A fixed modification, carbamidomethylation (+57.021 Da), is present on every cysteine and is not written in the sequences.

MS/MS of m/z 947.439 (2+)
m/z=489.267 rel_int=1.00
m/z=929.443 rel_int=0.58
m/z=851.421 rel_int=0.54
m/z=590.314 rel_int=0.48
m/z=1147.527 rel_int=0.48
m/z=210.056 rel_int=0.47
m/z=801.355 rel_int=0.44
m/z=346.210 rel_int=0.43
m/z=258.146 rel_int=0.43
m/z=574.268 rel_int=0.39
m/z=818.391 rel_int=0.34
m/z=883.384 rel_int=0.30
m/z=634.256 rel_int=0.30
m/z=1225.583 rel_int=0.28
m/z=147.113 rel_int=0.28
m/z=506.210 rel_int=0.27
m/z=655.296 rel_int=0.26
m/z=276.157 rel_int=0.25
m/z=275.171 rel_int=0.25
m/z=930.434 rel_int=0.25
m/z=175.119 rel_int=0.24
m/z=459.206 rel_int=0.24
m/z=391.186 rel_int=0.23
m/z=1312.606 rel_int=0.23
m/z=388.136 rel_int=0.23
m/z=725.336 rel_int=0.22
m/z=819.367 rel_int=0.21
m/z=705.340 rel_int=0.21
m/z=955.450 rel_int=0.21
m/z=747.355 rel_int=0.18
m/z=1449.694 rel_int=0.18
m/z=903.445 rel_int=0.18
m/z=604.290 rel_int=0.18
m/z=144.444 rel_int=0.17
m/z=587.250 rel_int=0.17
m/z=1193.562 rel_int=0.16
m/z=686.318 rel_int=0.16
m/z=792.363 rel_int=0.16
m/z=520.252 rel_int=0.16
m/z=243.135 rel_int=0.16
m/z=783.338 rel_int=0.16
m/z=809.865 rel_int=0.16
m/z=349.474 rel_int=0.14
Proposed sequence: AGNTTHSGNVHAIQDDEK
Assignment confidence: 99%
Molecular formula: C76H120N26O31
Explained intensity: 40%
Bond coverage: 10 of 17
Observed mass: 1892.863 Da
Residues the ladder does not order: A1-T5, G8-V10, I13-Q14
Peak assignments: 147.113 (y1) | 276.157 (y2) | 391.186 (y3) | 506.210 (y4) | 747.355 (y6) | 818.391 (y7) | 955.450 (y8) | 1225.583 (y11) | 1312.606 (y12) | 1449.694 (y13) | 725.336 (y13²⁺) | 1147.527 (b12) | 574.268 (b12²⁺) | 809.865 (b16²⁺) | 258.146 (y2-H2O) | 801.355 (y7-NH3) | 604.290 (y11-H2O²⁺) | 686.318 (b14-NH3²⁺)

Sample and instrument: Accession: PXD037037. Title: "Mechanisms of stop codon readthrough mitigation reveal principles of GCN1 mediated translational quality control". Organisms in this study: Caenorhabditis elegans and Homo sapiens. The digestion used trypsin. Measured on Q Exactive HF (HCD).